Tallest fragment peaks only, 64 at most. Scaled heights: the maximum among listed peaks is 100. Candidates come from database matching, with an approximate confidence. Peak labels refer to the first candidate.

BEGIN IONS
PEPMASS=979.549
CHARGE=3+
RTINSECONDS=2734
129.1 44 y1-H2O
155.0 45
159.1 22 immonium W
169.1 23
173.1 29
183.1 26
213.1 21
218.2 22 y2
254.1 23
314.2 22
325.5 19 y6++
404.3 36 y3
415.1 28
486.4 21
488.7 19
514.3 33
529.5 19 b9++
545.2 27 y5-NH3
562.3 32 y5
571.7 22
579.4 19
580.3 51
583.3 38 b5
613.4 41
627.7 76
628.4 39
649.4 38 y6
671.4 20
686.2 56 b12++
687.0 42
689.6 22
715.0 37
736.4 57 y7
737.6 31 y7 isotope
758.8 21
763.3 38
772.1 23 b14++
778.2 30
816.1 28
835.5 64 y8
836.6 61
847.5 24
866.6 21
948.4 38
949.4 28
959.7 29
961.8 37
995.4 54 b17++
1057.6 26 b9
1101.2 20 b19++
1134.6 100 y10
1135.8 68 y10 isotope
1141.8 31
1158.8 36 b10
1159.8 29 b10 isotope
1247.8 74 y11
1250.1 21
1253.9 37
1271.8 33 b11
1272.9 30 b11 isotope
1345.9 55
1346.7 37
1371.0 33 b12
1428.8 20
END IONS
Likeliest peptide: KLPMIDFIVTLVATFLWLVSSSAWAK (confidence 99%)
Intensity explained: 46% | Taxon: Mus musculus | Order not shown by the fragments: K1-I5, D6-V9, A13-T14, S22-A23, A25-K26

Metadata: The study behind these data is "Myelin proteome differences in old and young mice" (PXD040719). Species: Mus musculus. Recorded for this sample: strain: C57BL/6J; material: sciatic nerve myelin fraction (pooled nerves); extract: myelin isolated by sucrose gradient ultracentrifugation. Proteolysis was carried out with trypsin. Acquired on Orbitrap Fusion Lumos with HCD. The fragment scans are low resolution (about ±0.5 m/z).